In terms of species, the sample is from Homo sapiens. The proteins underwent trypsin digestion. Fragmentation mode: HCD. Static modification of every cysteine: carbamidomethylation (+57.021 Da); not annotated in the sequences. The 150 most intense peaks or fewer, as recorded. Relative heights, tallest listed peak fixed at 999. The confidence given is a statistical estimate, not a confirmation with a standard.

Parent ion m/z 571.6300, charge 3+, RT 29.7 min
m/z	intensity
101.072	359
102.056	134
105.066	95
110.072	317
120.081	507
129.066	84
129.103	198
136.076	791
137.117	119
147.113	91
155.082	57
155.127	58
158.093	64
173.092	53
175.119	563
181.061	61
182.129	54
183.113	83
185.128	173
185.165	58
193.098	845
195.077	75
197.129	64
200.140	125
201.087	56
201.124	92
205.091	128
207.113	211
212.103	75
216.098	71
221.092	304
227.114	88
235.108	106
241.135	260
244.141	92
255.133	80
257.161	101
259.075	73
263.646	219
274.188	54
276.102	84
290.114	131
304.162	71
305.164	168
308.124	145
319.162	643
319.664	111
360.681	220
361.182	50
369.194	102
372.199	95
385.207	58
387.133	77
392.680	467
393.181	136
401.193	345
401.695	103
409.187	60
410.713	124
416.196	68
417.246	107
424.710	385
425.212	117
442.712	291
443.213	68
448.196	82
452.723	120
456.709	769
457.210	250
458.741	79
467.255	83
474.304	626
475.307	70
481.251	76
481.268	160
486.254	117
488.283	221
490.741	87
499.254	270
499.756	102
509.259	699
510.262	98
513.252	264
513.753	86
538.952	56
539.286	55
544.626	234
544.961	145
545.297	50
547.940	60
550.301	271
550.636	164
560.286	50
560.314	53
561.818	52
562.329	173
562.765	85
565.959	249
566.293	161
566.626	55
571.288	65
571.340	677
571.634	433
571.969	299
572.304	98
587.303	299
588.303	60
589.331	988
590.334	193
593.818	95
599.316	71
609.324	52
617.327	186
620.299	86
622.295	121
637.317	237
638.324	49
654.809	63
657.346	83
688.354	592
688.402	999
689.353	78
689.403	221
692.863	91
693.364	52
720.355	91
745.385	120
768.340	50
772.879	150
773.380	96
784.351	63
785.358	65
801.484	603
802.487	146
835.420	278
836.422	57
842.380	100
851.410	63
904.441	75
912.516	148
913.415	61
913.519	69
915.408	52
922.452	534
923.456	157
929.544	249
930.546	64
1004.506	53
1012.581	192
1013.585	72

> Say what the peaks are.
175.119 (y1) | 274.188 (y2) | 474.304 (y4) | 589.331 (y5) | 688.402 (y6) | 801.484 (y7) | 929.544 (y8) | 244.141 (b2) | 372.199 (b3) | 509.259 (b4) | 255.133 (b4++) | 637.317 (b5) | 319.162 (b5++) | 784.351 (b6) | 392.680 (b6++) | 456.709 (b7++) | 513.252 (b8++) | 620.299 (b10++) | 720.355 (b12++) | 158.093 (y1-NH3) | 257.161 (y2-NH3) | 912.516 (y8-NH3) | 1012.581 (y9-CH4SO) | 593.818 (y10-H2O++) | 227.114 (b2-NH3) | 448.196 (b7-NH3++) | 654.809 (b11-H2O++) | 609.324 (a5) | 550.301 (prec-CH4SO+++) | 565.959 (prec-NH3+++) | 571.634 (prec+++) | 183.113 (int(SI-H2O)) | 201.124 (int(SI)) | 276.102 (int(QM[Oxidation])) | 101.072 (immonium Q) | 110.072 (immonium H) | 319.664 (b5++ isotope) | 393.181 (b6++ isotope) | 457.210 (b7++ isotope) | 475.307 (y4 isotope) | 510.262 (b4 isotope) | 513.753 (b8++ isotope) | 550.636 (prec-CH4SO+++ isotope) | 566.293 (prec-NH3+++ isotope) | 566.626 (prec-NH3+++ 2nd isotope) | 571.969 (prec+++ isotope) | 572.304 (prec+++ 2nd isotope) | 590.334 (y5 isotope) | 638.324 (b5 isotope) | 689.403 (y6 isotope) | 802.487 (y7 isotope) | 913.519 (y8-NH3 isotope) | 930.546 (y8 isotope) | 1013.585 (y9-CH4SO isotope)

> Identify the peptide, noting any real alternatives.
SRQHQM[Oxidation]QLVDSIVR
Reliability: 90%
Could also be: n/a

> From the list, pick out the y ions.
y1, y2, y4, y5, y6, y7 and y8.

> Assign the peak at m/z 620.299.
m/z 620.299 is assigned as b10++, that is, the first 10 residues (SRQHQMQLVD), charge 2+.

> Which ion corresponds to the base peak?
The annotation at m/z 688.402 is y6, which stands for the last 6 residues (VDSIVR), charge 1+.